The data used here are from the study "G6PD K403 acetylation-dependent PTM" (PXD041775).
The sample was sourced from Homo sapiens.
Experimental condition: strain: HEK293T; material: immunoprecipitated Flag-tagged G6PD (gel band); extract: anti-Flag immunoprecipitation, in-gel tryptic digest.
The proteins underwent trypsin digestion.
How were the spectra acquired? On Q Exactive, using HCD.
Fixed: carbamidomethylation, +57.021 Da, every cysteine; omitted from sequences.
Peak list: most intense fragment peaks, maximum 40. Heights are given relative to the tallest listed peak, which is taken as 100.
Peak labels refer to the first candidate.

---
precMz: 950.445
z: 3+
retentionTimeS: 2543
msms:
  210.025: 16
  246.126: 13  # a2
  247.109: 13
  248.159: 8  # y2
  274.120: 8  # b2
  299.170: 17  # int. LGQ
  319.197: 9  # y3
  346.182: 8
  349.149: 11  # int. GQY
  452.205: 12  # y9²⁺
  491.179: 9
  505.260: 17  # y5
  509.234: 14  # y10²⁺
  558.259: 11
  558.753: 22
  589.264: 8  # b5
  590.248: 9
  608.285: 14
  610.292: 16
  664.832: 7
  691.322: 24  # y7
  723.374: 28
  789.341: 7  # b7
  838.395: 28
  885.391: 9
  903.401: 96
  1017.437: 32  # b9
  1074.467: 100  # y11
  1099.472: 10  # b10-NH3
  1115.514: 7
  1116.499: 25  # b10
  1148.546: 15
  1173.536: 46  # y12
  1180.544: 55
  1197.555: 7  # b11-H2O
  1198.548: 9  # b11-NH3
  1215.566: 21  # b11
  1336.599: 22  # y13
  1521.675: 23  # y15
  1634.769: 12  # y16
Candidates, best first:
1. CISEVQ[+0.9840]ANNVVLGQYVGNPDGEGEATK [0.45]
2. CISEVQAN[+0.9840]NVVLGQYVGNPDGEGEATK [0.05]
Observed mass: 2848.313 Da